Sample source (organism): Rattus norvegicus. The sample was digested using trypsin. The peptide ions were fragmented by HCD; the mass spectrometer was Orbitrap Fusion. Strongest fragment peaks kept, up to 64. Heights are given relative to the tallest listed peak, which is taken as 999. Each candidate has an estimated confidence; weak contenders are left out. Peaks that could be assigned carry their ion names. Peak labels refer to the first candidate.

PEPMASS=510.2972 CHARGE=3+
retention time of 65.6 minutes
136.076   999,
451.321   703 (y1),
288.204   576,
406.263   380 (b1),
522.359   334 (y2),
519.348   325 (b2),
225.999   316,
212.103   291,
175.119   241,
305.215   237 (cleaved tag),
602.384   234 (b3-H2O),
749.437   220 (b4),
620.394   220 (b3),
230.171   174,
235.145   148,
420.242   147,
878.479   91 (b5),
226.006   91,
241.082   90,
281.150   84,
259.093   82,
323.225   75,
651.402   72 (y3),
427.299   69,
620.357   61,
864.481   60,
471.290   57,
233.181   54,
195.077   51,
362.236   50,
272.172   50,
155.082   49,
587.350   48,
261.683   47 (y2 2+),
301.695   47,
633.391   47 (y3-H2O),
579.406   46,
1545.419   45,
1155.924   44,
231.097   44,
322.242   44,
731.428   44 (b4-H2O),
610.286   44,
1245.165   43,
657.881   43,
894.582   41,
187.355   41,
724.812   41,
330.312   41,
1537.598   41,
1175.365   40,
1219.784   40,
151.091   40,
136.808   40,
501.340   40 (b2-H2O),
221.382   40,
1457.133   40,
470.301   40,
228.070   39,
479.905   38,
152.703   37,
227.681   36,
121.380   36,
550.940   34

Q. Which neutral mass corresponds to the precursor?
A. Computed: 1527.870 Da. Method: (m/z − 1.00728) × 3.

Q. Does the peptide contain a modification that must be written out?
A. Yes, modified as follows: a TMTpro tag on the N-terminus and a TMTpro tag on K8.

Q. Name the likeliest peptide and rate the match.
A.
#1 (+304.21)-TLTEEEAK(+304.21) (confidence 99%)

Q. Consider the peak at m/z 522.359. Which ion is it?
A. The peak at m/z 522.359 belongs to y2, i.e. the last 2 residues (AK), charge 1+.